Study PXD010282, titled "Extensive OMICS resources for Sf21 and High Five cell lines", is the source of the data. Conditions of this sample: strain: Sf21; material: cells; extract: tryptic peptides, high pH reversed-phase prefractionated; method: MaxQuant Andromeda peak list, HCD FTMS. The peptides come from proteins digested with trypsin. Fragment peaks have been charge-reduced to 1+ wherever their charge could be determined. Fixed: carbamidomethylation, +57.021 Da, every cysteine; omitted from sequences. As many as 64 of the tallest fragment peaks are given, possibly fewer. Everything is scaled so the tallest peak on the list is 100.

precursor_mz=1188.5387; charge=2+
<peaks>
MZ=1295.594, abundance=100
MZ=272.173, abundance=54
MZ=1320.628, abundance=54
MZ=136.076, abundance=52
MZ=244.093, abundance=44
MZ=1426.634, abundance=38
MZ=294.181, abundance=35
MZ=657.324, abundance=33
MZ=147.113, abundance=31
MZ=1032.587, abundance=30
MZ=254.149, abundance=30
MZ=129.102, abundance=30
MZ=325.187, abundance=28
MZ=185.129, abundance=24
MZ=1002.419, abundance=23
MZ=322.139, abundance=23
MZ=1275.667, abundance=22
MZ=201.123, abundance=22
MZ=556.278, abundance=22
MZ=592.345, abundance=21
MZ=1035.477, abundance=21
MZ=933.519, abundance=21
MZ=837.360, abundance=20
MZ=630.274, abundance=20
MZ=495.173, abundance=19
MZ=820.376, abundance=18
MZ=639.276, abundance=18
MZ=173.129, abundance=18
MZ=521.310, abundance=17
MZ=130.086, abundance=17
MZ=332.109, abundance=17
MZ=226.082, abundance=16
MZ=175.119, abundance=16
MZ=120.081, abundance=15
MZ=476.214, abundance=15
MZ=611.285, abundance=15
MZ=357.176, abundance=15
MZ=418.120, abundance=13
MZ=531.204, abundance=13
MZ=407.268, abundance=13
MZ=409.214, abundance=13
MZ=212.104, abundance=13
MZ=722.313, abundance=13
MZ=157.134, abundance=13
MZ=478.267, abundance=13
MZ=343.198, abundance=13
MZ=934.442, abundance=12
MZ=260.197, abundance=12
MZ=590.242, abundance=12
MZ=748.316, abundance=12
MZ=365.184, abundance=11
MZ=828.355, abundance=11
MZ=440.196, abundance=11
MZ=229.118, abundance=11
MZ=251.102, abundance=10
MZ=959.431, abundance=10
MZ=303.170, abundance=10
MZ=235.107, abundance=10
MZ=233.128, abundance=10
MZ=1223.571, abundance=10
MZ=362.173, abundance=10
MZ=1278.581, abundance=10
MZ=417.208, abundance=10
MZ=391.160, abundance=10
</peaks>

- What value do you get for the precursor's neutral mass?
  That works out to 2375.063 Da: (m/z − 1.00728) × 2.

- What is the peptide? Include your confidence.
  LASAYSEDIMPYTNYTFDFK (secure, 99%)

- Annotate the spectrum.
  147.113 -> y1 | 294.181 -> y2 | 556.278 -> y4 | 657.324 -> y5 | 1035.477 -> y8 | 1295.594 -> y10 | 1426.634 -> y11 | 185.129 -> b2 | 343.198 -> b4 | 837.360 -> b8 | 129.102 -> y1-H2O | 130.086 -> y1-NH3 | 254.149 -> b3-H2O | 325.187 -> b4-H2O | 157.134 -> a2 | 201.123 -> int(DI-CO) | 229.118 -> int(DI) | 235.107 -> int(AY) | 251.102 -> int(YS) | 322.139 -> int(SAY) | 332.109 -> int(SED) | 362.173 -> int(PYT) | 476.214 -> int(PYTN) | 495.173 -> int(YSED) | 639.276 -> int(PYTNY) | 120.081 -> imm(F) | 136.076 -> imm(Y)

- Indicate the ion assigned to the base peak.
  m/z 1295.594 is identified as y10, representing the last 10 residues (PYTNYTFDFK), charge 1+.

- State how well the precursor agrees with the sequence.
  The deviation from the calculated m/z of 1188.5407 is -1.6 ppm.